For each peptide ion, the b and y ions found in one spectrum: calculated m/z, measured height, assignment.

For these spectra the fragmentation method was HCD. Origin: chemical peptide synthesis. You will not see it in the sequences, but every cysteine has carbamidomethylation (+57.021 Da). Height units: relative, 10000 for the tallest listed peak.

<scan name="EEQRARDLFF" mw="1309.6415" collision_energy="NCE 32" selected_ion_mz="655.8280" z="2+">
<masses>166.086 313.155 385.699 443.212 499.754 526.785 573.289 591.307 768.404</masses>
<heights>3560 2561 864 10000 1410 8120 3574 3938 1643</heights>
<label>"y1" "y2" "b6^2" "b7^2" "b8^2" "y8^2" "b9^2" "y9^2" "y6"</label>
</scan>

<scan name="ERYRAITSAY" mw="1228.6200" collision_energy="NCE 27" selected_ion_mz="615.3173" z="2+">
<masses>182.081 253.118 286.151 338.680 395.222 441.198 445.746 489.262 524.780 550.796 605.315 944.484</masses>
<heights>2905 2012 421 402 495 545 827 1147 3044 10000 562 2045</heights>
<label>"y1" "y2" "b2" "b5^2" "b6^2" "y4" "b7^2" "b8^2" "b9^2" "y9^2" "b4" "y8"</label>
</scan>

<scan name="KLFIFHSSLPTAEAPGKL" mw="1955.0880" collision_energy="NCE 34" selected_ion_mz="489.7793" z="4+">
<masses>132.102 207.639 242.186 243.158 260.197 307.679 317.218 343.198 389.255 393.737 414.271 424.576 436.570 437.253 442.248 448.255 480.769 485.308 502.339 537.311 542.306 547.300 585.837 614.351 636.361 671.880 685.388 727.886 736.401 786.466 873.498 883.488 960.530 1073.614</masses>
<heights>610 6523 505 657 2115 20 2037 79 190 347 10000 76 57 428 303 22 1370 2490 284 2661 68 29 378 966 659 495 490 164 220 285 74 28 225 706</heights>
<label>"y1" "y4^2" "b2" "y5^2" "y2" "y6^2" "y3" "y7^2" "b3" "b6^2" "y4" "b11^3" "y13^3" "b7^2" "y9^2" "b12^3" "b8^2" "y5" "b4" "b9^2" "y11^2" "b15^3" "b10^2" "y6" "b11^2" "b12^2" "y7" "y14^2" "b13^2" "b6" "b7" "y9" "b8" "b9"</label>
</scan>

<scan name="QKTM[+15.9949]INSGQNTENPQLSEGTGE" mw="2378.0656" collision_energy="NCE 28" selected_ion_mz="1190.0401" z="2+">
<masses>148.060 205.082 257.161 306.130 358.208 363.151 492.194 505.244 579.226 618.328 692.310 731.833 732.371 780.360 819.403 820.368 844.389 876.424 900.931 917.421 944.447 1004.483 1008.968 1031.464 1037.479 1118.526 1219.574 1348.616 1375.597 1462.659 1559.712 1687.770 1800.854</masses>
<heights>545 1725 206 1462 351 1887 1858 393 4839 632 3093 416 707 965 519 753 886 245 345 10000 253 561 189 1185 479 482 409 1103 167 2256 264 338 369</heights>
<label>"y1" "y2" "b2" "y3" "b3" "y4" "y5" "b4" "y6" "b5" "y7" "b13^2" "b6" "b14^2" "b7" "y8" "b15^2" "b8" "b16^2" "y9" "b17^2" "b9" "b18^2" "y10" "b19^2" "b10" "b11" "b12" "y13" "b13" "b14" "b15" "b16"</label>
</scan>

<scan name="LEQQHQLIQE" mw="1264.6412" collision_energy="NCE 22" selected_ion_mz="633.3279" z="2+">
<masses>148.060 243.134 276.119 371.193 382.688 389.203 439.230 495.772 499.251 502.287 512.265 559.801 576.786 630.346 636.310 764.369 767.405 877.453 895.463 990.537 1023.522 1118.595 1152.564</masses>
<heights>574 643 5791 323 76 1445 943 1708 130 142 626 6968 174 179 326 657 240 3752 165 10000 580 714 106</heights>
<label>"y1" "b2" "y2" "b3" "b6^2" "y3" "b7^2" "b8^2" "b4" "y4" "y8^2" "b9^2" "y9^2" "y5" "b5" "b6" "y6" "b7" "y7" "b8" "y8" "b9" "y9"</label>
</scan>

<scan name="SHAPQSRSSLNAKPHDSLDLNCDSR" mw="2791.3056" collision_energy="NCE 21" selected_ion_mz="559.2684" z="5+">
<masses>175.119 225.098 262.151 269.108 296.135 326.129 377.178 382.671 440.185 496.727 526.268 533.610 537.209 543.255 571.952 583.289 600.963 618.808 638.657 651.252 677.000 682.855 714.694 752.709 764.336 879.362 1014.996</masses>
<heights>126 1206 1935 1476 728 2194 2507 1273 425 166 169 366 5996 145 463 305 1183 327 1407 4131 10000 124 4165 1599 728 696 78</heights>
<label>"y1" "b2" "y2" "y4^2" "b3" "y5^2" "y3" "y6^2" "y7^2" "y8^2" "b10^2" "b15^3" "y4" "y14^3" "b16^3" "b11^2" "b17^3" "b12^2" "b18^3" "y5" "b19^3" "b13^2" "b20^3" "b21^3" "y6" "y7" "b19^2"</label>
</scan>

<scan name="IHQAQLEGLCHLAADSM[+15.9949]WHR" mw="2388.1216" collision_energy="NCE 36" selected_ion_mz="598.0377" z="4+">
<masses>175.119 251.150 312.178 366.666 379.209 450.246 498.257 578.305 620.288 644.317 691.389 700.303 732.325 785.356 877.453 906.419 918.389 989.426 1102.510</masses>
<heights>3604 10000 2296 1428 3574 803 4182 3271 704 652 682 1294 1417 2035 771 500 1450 2615 645</heights>
<label>"y1" "b2" "y2" "y5^2" "b3" "b4" "y3" "b5" "y10^2" "b11^2" "b6" "y11^2" "y5" "y13^2" "b8" "y15^2" "y7" "y8" "y9"</label>
</scan>

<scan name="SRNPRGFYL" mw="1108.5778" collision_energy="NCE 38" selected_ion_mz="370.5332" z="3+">
<masses>132.102 244.140 295.165 306.172 334.683 358.183 408.217 668.359</masses>
<heights>10000 858 258 2573 2815 1921 1929 400</heights>
<label>"y1" "b2" "y2" "b5^2" "b6^2" "b3" "b7^2" "b6"</label>
</scan>

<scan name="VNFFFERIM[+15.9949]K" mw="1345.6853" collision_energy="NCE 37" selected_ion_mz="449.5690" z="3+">
<masses>147.113 214.119 294.148 407.232 420.226 493.760 563.333 567.294 692.376 839.444 986.513</masses>
<heights>1930 3762 1324 512 2512 1461 1812 244 4636 10000 4277</heights>
<label>"y1" "b2" "y2" "y3" "y6^2" "y7^2" "y4" "y8^2" "y5" "y6" "y7"</label>
</scan>

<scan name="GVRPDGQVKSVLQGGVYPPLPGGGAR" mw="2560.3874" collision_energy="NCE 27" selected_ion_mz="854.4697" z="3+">
<masses>157.097 175.119 313.198 411.235 512.780 514.273 525.278 618.857 627.357 682.886 710.358 724.410 739.907 789.442 809.426 821.463 870.973 937.521 984.526 1024.553 1024.568 1083.595 1140.616 1197.637 1236.706 1325.696 1438.780 1740.939</masses>
<heights>474 334 1072 3894 525 2107 1293 378 381 1035 612 1824 457 2710 2013 10000 3408 631 4678 1136 1136 779 823 2876 557 1259 778 464</heights>
<label>"b2" "y1" "b3" "y9^2" "b10^2" "y6" "b5" "b12^2" "y7" "b13^2" "b7" "y8" "b15^2" "b16^2" "b8" "y9" "b17^2" "b9" "y10" "b10" "b20^2" "y11" "y12" "y13" "b12" "y14" "y15" "b17"</label>
</scan>

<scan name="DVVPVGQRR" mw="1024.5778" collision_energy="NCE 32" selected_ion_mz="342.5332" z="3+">
<masses>175.119 215.103 258.654 308.188 331.220 356.714 406.248 459.279 516.300 615.369 712.421</masses>
<heights>2668 1797 388 1073 67 10000 2800 484 1250 937 348</heights>
<label>"y1" "b2" "y4^2" "y5^2" "y2" "y6^2" "y7^2" "y3" "y4" "y5" "y6"</label>
</scan>